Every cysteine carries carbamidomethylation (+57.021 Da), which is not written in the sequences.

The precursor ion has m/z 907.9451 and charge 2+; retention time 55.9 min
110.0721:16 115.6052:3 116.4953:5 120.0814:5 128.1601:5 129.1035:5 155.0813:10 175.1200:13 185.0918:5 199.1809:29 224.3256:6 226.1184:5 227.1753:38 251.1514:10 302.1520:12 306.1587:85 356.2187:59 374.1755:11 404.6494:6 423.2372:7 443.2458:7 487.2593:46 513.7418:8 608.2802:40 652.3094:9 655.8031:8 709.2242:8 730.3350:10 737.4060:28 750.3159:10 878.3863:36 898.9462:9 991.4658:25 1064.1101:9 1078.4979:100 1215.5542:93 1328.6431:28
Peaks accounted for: 110.0721 is H immonium; 175.1200 is y1; 199.1809 is a2; 227.1753 is b2; 251.1514 is IH internal; 306.1587 is y2; 356.2187 is b3; 374.1755 is LEM internal; 487.2593 is b4; 608.2802 is y10 2+; 730.3350 is y12 2+; 737.4060 is b6; 750.3159 is y6; 878.3863 is y7; 898.9462 is precursor-H2O 2+; 991.4658 is y8; 1078.4979 is y9; 1215.5542 is y10; 1328.6431 is y11
Hits:
- LLEMIHSIQNSQDMR - secure
Modified residues: none
Formula: C75H127N23O25S2
Precursor mass error: -3.2 ppm
Bonds covered: 10 of 14
Source protein: BAG family molecular chaperone regulator 2 (BAG2, O95816)
Position in protein: 56-70
Organism: Homo sapiens
Observed mass: 1813.876 Da
Stretches of unproven order: N10-D13

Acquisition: The material is from Homo sapiens. Acquired with HCD fragmentation.